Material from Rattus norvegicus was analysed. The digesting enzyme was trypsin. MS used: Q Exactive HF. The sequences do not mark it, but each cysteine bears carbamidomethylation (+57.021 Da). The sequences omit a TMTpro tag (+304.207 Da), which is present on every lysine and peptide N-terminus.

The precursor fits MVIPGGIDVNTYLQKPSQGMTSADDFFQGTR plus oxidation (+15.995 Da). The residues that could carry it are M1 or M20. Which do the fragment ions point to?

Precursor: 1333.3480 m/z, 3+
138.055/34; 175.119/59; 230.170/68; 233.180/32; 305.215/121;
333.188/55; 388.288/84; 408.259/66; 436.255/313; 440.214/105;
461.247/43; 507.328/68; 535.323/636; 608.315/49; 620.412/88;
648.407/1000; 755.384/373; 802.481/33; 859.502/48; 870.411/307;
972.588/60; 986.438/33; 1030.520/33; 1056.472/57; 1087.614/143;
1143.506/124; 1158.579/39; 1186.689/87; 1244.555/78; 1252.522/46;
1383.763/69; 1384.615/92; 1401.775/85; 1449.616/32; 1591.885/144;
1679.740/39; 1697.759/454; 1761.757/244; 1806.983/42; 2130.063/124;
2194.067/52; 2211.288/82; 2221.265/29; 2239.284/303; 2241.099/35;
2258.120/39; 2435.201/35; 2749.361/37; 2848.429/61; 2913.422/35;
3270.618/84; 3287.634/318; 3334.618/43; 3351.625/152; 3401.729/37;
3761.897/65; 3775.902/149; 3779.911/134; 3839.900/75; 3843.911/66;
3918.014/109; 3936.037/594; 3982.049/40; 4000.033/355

Ion evidence (b1 at 436.255, b2 at 535.323 and b3 at 648.407) fits M20, not M1. The modification sits at M20, so the peptide is MVIPGGIDVNTYLQKPSQGM(+15.99)TSADDFFQGTR.

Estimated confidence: high
Marked peaks: 175.119 -> y1, 305.215 -> whole tag, 333.188 -> y3, 408.259 -> a1, 436.255 -> b1, 440.214 -> internal PGGID, 461.247 -> y4, 507.328 -> a2, 535.323 -> b2, 608.315 -> y5, 620.412 -> a3, 648.407 -> b3, 755.384 -> y6, 802.481 -> b5, 859.502 -> b6, 870.411 -> y7, 972.588 -> b7, 1056.472 -> y9, 1087.614 -> b8, 1143.506 -> y10, 1186.689 -> b9, 1244.555 -> y11, 1383.763 -> b11-H2O, 1384.615 -> y13-CH4SO, 1401.775 -> b11, 2221.265 -> b15-NH3